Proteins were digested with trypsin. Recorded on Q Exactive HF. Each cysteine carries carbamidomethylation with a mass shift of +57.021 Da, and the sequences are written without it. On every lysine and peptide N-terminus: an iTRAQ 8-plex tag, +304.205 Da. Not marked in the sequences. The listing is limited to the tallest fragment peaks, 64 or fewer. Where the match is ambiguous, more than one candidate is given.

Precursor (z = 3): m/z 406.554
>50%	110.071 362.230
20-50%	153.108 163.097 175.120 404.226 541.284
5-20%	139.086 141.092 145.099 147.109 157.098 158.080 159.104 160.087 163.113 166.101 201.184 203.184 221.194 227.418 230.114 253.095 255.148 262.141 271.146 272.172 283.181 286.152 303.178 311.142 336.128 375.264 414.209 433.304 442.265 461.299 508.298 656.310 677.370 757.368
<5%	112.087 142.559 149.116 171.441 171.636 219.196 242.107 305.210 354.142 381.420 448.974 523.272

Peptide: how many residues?
8 residues long.

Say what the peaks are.
y(1) (175.120), y(2) (303.178), y(3) (404.226), y(4) (541.284), y(4)(2+) (271.146), y(5) (656.310), y(6) (757.368), b(1) (362.230), b(2) (461.299), b(4) (677.370), y(2)-NH3 (286.152), y(4)-H2O (523.272), y(4)-H2O(2+) (262.141), a(2) (433.304), internal TQ (230.114), internal DH (253.095), internal TDH-H2O (336.128), internal TDH (354.142), imm H (110.071), imm R-NH3 (112.087), tag ion (305.210)

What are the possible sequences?
#1 GVTDHTQR [firm, 99%]